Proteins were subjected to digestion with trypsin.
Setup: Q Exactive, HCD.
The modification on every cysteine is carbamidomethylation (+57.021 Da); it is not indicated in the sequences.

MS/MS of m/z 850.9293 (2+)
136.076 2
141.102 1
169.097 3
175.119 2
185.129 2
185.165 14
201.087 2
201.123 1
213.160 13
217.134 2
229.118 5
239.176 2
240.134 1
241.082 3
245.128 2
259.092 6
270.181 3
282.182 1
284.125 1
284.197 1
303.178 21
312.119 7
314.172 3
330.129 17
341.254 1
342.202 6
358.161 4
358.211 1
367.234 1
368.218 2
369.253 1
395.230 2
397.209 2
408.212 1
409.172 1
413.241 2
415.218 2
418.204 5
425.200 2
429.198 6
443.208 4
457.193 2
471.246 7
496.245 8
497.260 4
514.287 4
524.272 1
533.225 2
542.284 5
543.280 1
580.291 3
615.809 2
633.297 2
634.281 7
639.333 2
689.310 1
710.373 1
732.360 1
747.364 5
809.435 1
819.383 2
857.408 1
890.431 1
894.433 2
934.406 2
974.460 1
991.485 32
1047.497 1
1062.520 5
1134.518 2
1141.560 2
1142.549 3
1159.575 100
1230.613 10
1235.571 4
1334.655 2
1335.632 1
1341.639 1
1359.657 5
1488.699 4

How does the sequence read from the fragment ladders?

With m/z 850.9293 and charge 2+, the precursor has a neutral mass of 1699.844 Da.

From a start of water plus a proton (19.018), the y ions read from the C-terminal end:
y1 175.119: +156.101 = R
y2 303.178: +128.059 = Q
y3 418.204: +115.026 = D
y5 634.281: +216.077 = perhaps D + T, or E + S (order unknown)
y6 747.364: +113.083 = L/I
y7 894.433: +147.069 = F
y8 991.485: +97.052 = P
y9 1062.520: +71.035 = A
y10 1159.575: +97.055 = P
y11 1230.613: +71.038 = A
y12 1359.657: +129.044 = E
y13 1488.699: +129.042 = E
Subtracting the last y ion from MH+: 212.15 = perhaps L/I + V (order unknown)

We read the b series from the N-terminus, starting from a proton (1.007):
b2 213.160: +212.153 = perhaps L/I + V (order unknown)
b3 342.202: +129.042 = E
b4 471.246: +129.044 = E
b5 542.284: +71.038 = A
b6 639.333: +97.049 = P
b7 710.373: +71.040 = A

Sequence with mass gaps: <gap 212.153>EEAPAPFL<gap 216.077>DQR. L = Leu or Ile.

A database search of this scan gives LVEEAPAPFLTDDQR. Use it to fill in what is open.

Gap 212.153 -> LV (212.152)
Gap 216.077 -> TD (216.075)
The peptide's calculated mass is 1699.842 Da.

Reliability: 99%
Assignments: y10 = 1159.575 | y8 = 991.485 | y2 = 303.178 | int EEA = 330.129 | a2 = 185.165 | b2 = 213.160 | y11 = 1230.613 | y8^2+ = 496.245 | int EEA-18 = 312.119 | b4 = 471.246 | y5 = 634.281 | int VEEA = 429.198 | b3 = 342.202 | int EE = 259.092 | y9 = 1062.520 | y3 = 418.204 | y6 = 747.364 | b5 = 542.284 | int VE = 229.118 | y12 = 1359.657 | y13 = 1488.699 | a5 = 514.287 | int VEE = 358.161 | y10^2+ = 580.291 | y10-17 = 1142.549 | int EE-18 = 241.082 | int AP = 169.097 | int EA = 201.087 | y7 = 894.433 | y1 = 175.119 | y11^2+ = 615.809 | y10-18 = 1141.560 | int PF = 245.128 | b6 = 639.333 | int PF-28 = 217.134 | y12-18 = 1341.639 | int AP-28 = 141.102 | int VE-28 = 201.123 | int PFLTDD = 689.310 | b7 = 710.373 | y8-17 = 974.460 | int APA = 240.134 | b5-18 = 524.272 | int PFL = 358.211